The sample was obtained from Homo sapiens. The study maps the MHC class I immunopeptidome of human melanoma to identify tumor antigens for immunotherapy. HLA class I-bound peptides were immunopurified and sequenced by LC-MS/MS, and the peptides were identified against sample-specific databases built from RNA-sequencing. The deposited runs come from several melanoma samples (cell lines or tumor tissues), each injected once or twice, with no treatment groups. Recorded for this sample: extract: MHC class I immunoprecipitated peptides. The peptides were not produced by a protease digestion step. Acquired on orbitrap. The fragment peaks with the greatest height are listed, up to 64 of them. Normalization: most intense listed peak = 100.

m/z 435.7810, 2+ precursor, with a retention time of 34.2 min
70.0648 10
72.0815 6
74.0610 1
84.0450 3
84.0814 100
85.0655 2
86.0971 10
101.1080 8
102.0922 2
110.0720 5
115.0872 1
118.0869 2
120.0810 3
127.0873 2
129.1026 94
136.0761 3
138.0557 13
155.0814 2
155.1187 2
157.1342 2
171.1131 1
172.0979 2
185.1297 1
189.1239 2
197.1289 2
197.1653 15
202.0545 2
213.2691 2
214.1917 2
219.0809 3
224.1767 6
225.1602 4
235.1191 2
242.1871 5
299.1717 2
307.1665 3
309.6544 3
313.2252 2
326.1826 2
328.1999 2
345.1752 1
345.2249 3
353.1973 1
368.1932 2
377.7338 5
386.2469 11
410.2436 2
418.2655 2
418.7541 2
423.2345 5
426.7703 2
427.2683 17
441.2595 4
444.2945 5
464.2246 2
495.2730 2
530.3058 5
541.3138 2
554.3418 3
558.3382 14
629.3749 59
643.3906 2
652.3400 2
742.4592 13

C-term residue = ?
V, valine.

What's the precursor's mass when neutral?
The calculation (m/z − 1.00728) × 2 returns 869.547 Da.

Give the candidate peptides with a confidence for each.
1. KLANVRAV - very high, 99%

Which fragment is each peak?
118.0869 [y1+ +V], 189.1239 [y2+ +A], 345.2249 [y3+ +R], 444.2945 [y4+ +V], 558.3382 [y5+ +N], 629.3749 [y6+ +A], 742.4592 [y7+ +L], 242.1871 [b2+ +KL], 313.2252 [b3+ +A], 427.2683 [b4+ +N], 171.1131 [y2-H2O+], 328.1999 [y3-NH3+], 541.3138 [y5-NH3+], 224.1767 [b2-H2O+], 225.1602 [b2-NH3+], 410.2436 [b4-NH3+], 101.1080 [a1+], 214.1917 [a2+], 299.1717 [int LAN], 441.2595 [int ANVR], 72.0815 [immonium V], 84.0814 [immonium K-NH3], 86.0971 [immonium L/I]

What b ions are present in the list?
b2, b3 and b4.

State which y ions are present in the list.
y1, y2, y3, y4, y5, y6 and y7.